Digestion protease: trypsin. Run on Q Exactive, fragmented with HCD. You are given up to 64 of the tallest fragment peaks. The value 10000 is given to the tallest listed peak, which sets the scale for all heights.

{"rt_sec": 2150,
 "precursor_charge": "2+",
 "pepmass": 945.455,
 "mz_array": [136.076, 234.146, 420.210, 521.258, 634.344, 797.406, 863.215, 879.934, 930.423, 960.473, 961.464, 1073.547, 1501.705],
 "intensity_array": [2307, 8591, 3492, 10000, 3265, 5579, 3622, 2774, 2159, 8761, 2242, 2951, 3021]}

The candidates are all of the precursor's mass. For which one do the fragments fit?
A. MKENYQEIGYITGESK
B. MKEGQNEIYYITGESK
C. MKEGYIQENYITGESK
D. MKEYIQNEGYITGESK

B, that is, MKEGQNEIYYITGESK.

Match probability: 99%
Fragment annotation: Y immonium (136.076); y2 (234.146); y4 (420.210); y5 (521.258); y6 (634.344); y7 (797.406); y15 2+ (879.934); y8 (960.473); y9 (1073.547); y13 (1501.705)